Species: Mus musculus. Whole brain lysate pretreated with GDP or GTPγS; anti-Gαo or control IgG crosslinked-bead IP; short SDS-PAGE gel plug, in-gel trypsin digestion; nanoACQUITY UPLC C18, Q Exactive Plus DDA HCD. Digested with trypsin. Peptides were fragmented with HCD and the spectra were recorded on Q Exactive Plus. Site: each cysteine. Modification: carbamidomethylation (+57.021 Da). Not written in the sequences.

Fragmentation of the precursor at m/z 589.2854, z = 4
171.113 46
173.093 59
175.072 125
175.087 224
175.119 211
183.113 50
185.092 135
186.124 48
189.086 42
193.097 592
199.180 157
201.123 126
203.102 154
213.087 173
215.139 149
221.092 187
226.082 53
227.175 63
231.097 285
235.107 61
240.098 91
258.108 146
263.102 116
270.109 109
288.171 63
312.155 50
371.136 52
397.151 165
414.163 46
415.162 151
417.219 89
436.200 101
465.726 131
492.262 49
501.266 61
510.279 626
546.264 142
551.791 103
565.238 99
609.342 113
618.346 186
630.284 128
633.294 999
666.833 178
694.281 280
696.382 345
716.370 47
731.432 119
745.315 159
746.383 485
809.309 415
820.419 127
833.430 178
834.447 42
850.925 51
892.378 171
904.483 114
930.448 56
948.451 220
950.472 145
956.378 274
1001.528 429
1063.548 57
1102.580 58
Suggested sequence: SSTSSSVGTEVTETPAHSVPHTR
Confidence: firm, 99%
Next best: none
PTMs: none; Chemical formula: C96H156N30O39; Calculated monoisotopic mass: 2353.1146 Da; Cleavages seen: 11 of 22; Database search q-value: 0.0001; Organism: Mus musculus; Precursor neutral mass: 2353.112 Da
Interpreted peaks:
171.113 46 ?
173.093 59 ?
175.072 125 b2
175.087 224 ?
175.119 211 y1
183.113 50 ?
185.092 135 ?
186.124 48 ?
189.086 42 ?
193.097 592 ?
199.180 157 ?
201.123 126 ?
203.102 154 ?
213.087 173 ?
215.139 149 ?
221.092 187 ?
226.082 53 ?
227.175 63 ?
231.097 285 ?
235.107 61 ?
240.098 91 ?
258.108 146 b3-H2O
263.102 116 ?
270.109 109 ?
288.171 63 ?
312.155 50 ?
371.136 52 ?
397.151 165 ?
414.163 46 ?
415.162 151 ?
417.219 89 y7++
436.200 101 ?
465.726 131 ?
492.262 49 y4-H2O
501.266 61 y9++
510.279 626 y4
546.264 142 ?
551.791 103 y10++
565.238 99 ?
609.342 113 y5
618.346 186 ?
630.284 128 ?
633.294 999 ?
666.833 178 y12++
694.281 280 ?
696.382 345 y6
716.370 47 y13++
731.432 119 ?
745.315 159 ?
746.383 485 ?
809.309 415 ?
820.419 127 ?
833.430 178 y7
834.447 42 ?
850.925 51 y16-H2O++
892.378 171 ?
904.483 114 y8
930.448 56 ?
948.451 220 ?
950.472 145 ?
956.378 274 ?
1001.528 429 y9
1063.548 57 ?
1102.580 58 y10